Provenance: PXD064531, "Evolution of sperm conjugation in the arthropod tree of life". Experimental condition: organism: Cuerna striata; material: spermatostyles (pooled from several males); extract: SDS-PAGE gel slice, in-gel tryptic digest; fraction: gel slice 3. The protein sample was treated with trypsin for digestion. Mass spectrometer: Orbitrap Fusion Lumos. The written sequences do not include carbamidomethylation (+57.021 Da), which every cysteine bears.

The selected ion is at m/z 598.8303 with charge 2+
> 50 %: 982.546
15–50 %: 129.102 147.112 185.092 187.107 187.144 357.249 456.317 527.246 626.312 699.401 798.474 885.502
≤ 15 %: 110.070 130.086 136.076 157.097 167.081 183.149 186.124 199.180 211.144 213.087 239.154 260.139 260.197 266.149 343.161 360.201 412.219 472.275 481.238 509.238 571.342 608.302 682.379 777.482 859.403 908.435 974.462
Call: DVPSVQDVPLK
P(correct): 99%
Precursor error: +1.0 ppm
Share of listed intensity explained: 77%
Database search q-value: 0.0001
Order not shown by the fragments: D1-V2
Annotated peaks:
y9: 982.55
y8: 885.50
y3: 357.25
a2: 187.11
y7: 798.47
y1-H2O: 129.10
y1: 147.11
int. PSVQD: 527.25
y6: 699.40
y4: 456.32
b6: 626.31
int. PS: 185.09
y2: 260.20
int. PS-CO: 157.10
y1-NH3: 130.09
int. VQD: 343.16
int. PL: 211.14
int. PL-CO: 183.15
b6-H2O: 608.30
y5: 571.34
int. PS-H2O: 167.08
int. PSVQ: 412.22
y6-NH3: 682.38